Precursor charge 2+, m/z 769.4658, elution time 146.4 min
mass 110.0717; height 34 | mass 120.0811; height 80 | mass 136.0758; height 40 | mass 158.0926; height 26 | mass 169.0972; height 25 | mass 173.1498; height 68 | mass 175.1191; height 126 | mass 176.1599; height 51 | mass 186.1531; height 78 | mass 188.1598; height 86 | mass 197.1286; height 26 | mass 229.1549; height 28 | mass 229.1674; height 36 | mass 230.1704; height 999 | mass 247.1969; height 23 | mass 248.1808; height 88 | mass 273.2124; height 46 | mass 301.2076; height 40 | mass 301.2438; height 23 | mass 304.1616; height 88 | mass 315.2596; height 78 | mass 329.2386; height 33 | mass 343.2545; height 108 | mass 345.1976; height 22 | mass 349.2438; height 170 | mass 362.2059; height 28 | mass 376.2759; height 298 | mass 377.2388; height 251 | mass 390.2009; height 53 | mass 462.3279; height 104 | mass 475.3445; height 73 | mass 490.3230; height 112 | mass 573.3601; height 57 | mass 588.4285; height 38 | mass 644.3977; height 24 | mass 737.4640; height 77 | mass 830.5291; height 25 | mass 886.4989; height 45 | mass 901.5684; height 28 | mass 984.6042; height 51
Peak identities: y1 (376.2759), y2 (475.3445), y3 (588.4285), y6 (830.5291), y7 (901.5684), b1 (377.2388), b2 (490.3230), y8-CH4SO (984.6042), b3-CH4SO (573.3601), b4-CH4SO (644.3977), b7-CH4SO (886.4989), a1 (349.2438), a2 (462.3279), precursor-CH4SO²⁺ (737.4640), immonium F (120.0811), cleaved tag (230.1704)
Match: [+229.1629]-FIM[+15.9949]AGGQLVK[+229.1629] (almost certain, 99%)
Modified residues: a TMT 6/10/11-plex tag on the N-terminus, oxidation on M3 and a TMT 6/10/11-plex tag on K10
Monoisotopic mass: 1536.9104 Da
Explained intensity: 66%
Bond coverage: 7 of 9
Order not shown by the fragments: G5-Q7

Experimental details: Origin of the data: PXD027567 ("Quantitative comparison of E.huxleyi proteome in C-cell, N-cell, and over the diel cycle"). The sample under study is from Emiliania huxleyi. The enzyme used for digestion was trypsin. Instrument: Q Exactive HF (fragmentation by HCD).